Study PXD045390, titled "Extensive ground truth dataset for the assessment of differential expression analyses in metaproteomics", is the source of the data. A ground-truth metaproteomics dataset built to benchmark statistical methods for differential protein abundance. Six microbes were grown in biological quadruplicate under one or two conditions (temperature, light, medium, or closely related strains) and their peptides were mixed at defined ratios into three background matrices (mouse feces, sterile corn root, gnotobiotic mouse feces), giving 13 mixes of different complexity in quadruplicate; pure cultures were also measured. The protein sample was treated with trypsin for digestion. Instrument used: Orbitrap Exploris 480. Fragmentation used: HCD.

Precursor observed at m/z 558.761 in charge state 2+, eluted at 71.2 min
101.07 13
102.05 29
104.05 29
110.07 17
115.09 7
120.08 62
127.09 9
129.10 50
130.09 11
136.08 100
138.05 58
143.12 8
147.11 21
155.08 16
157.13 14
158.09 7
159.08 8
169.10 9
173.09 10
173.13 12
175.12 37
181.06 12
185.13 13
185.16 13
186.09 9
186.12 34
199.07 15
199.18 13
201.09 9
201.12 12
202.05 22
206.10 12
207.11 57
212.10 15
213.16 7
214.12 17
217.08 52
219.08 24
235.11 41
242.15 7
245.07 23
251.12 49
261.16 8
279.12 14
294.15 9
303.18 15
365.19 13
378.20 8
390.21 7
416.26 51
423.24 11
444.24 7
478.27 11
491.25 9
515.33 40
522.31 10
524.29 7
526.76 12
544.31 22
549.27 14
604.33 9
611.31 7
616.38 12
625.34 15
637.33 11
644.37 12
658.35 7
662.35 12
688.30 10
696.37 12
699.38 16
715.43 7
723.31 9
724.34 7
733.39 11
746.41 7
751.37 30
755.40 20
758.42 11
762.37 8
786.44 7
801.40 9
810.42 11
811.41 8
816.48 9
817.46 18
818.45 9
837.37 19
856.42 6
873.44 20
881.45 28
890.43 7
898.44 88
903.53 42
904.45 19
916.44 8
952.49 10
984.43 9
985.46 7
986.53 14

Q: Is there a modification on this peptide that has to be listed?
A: Yes (oxidation on M2).

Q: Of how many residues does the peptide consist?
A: It contains 9 residues.

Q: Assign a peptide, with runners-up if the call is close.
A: AM[Oxidation]FNDVTFR 99%

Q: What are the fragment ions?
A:
104.05 → imm(M)
120.08 → imm(F)
155.08 → b2-64
158.09 → y1-17
175.12 → y1
219.08 → b2
423.24 → y3
522.31 → y4
526.76 → precursor-64^2
637.33 → y5
751.37 → y6
898.44 → y7
Further peaks fit a co-eluting peptide: YAANAFLAM[Oxidation]K [z=2] - y1 147.11, b2 235.11, y2 294.15, y3 365.19, y5 625.34, y6 696.37, y7 810.42, y8 881.45, y9 952.49